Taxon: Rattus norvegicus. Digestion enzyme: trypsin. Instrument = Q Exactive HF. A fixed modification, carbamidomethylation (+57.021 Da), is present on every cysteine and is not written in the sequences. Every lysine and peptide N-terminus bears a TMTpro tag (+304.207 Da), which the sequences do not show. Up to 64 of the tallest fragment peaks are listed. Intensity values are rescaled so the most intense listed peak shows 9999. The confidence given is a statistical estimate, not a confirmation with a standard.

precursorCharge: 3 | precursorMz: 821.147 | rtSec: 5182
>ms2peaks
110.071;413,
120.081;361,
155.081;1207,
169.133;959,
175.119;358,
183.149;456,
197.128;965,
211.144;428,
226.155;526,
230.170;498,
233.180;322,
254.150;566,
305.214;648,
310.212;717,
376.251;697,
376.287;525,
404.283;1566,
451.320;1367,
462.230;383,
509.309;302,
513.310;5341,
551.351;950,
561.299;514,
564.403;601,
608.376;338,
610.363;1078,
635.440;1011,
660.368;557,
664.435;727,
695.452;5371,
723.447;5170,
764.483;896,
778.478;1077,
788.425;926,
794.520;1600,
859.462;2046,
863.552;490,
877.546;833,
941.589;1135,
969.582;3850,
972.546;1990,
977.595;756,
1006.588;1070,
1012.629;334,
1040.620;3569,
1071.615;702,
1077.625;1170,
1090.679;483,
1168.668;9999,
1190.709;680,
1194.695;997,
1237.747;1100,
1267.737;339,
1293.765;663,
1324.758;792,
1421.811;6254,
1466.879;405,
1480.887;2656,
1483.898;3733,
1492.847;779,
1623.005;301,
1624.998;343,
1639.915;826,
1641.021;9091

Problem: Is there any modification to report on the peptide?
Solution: No, nothing to report.

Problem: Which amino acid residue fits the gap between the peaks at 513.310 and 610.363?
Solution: The peaks are 97.053 apart, matching proline (P) with residue mass 97.053.

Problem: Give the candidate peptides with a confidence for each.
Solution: AHPLVFAPGVPVIAQVVGTER, probability 99%

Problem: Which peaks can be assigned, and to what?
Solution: 110.071 is imm(H); 120.081 is imm(F); 155.081 is PG internal; 169.133 is VP-CO internal; 175.119 is y1; 183.149 is PL-CO internal; 197.128 is VP internal; 211.144 is PL internal; 254.150 is PGV internal; 305.214 is whole tag; 310.212 is PLV internal; 376.251 is b1; 462.230 is y4; 509.309 is PVIAQ internal; 513.310 is b2; 561.299 is y5; 608.376 is PVIAQV internal; 610.363 is b3; 660.368 is y6; 695.452 is a4; 723.447 is b4; 788.425 is y7; 859.462 is y8; 941.589 is a6; 969.582 is b6; 972.546 is y9; 1012.629 is a7; 1040.620 is b7; 1071.615 is y10; 1168.668 is y11; 1194.695 is b9; 1267.737 is y12; 1293.765 is b10; 1324.758 is y13; 1421.811 is y14; 1492.847 is y15; 1639.915 is y16

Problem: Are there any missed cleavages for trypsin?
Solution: None were missed.